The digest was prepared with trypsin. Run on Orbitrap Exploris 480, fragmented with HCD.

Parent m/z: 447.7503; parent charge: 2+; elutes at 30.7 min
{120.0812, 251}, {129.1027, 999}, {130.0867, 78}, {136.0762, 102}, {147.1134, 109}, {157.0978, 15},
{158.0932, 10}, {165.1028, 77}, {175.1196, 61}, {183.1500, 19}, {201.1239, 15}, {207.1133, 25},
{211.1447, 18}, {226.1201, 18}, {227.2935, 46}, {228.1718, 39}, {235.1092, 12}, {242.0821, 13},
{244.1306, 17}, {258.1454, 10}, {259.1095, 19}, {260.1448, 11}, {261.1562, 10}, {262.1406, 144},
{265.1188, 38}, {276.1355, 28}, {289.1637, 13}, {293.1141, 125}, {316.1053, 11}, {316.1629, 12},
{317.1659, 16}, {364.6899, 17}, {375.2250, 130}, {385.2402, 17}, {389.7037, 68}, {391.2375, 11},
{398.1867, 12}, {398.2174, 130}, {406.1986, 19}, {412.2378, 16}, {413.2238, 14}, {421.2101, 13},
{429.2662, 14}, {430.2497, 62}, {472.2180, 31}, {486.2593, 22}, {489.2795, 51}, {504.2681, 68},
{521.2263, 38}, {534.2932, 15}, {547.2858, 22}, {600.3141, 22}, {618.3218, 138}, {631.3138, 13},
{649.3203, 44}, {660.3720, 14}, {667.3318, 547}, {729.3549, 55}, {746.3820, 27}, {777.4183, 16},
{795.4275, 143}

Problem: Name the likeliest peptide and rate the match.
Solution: VKYELDK - near certain

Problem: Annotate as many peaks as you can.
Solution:
129.1027: y1-H2O
667.3318: y5
262.1406: y2
795.4275: y6
375.2250: y3
398.2174: y6(2+)
293.1141: int(YE)
147.1134: y1
136.0762: imm(Y)
130.0867: y1-NH3
389.7037: y6-NH3(2+)
504.2681: y4
649.3203: y5-H2O
228.1718: b2
521.2263: int(YELD)
265.1188: int(YE-CO)
486.2593: y4-H2O
406.1986: int(YEL)
211.1447: b2-NH3
244.1306: y2-H2O
777.4183: y6-H2O
534.2932: int(KYEL)
421.2101: int(KYE)
391.2375: b3